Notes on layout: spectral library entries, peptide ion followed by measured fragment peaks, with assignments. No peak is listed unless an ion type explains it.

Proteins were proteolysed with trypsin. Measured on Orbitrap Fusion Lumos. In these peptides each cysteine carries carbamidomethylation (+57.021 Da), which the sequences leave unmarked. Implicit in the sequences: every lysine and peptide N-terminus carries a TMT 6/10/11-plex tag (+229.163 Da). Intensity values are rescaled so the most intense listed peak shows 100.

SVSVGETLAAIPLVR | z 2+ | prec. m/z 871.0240
<peaks>
• (175.118 : 76) (y1)
• (211.144 : 33) (IP internal)
• (230.170 : 77) (tag ion)
• (244.128 : 15) (SVG internal)
• (257.160 : 18) (y2-NH3)
• (289.207 : 38) (a1)
• (317.201 : 88) (b1)
• (388.275 : 43) (a2)
• (416.270 : 63) (b2)
• (467.297 : 60) (y4-NH3)
• (484.323 : 80) (y4)
• (485.291 : 22) (b3-H2O)
• (503.302 : 80) (b3)
• (574.377 : 19) (a4)
• (584.361 : 19) (b4-H2O)
• (597.408 : 24) (y5)
• (602.370 : 35) (b4)
• (659.391 : 23) (b5)
• (739.482 : 19) (y7)
• (788.434 : 51) (b6)
• (862.019 : 41) (precursor-H2O^2)
• (889.480 : 77) (b7)
• (953.614 : 54) (y9)
• (1002.565 : 41) (b8)
• (1073.604 : 49) (b9)
• (1139.677 : 90) (y11)
• (1144.639 : 75) (b10)
• (1238.745 : 20) (y12)
• (1257.725 : 39) (b11)
• (1325.778 : 100) (y13)
• (1424.845 : 36) (y14)
</peaks>
Probability correct: 0.99

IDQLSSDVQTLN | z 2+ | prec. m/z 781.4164
<peaks>
• (133.060 : 19) (y1)
• (157.060 : 5) (SS-H2O internal)
• (175.071 : 6) (SS internal)
• (187.144 : 26) (TL-CO internal)
• (215.138 : 8) (TL internal)
• (228.133 : 7) (y2-H2O)
• (230.170 : 57) (tag ion)
• (246.144 : 9) (y2)
• (343.253 : 12) (b1)
• (458.280 : 56) (b2)
• (558.343 : 10) (a3)
• (586.339 : 60) (b3)
• (699.423 : 44) (b4)
• (758.462 : 10) (a5)
• (768.443 : 10) (b5-H2O)
• (786.456 : 29) (b5)
• (988.514 : 100) (b7)
• (1087.581 : 11) (b8)
</peaks>
Probability correct: 0.99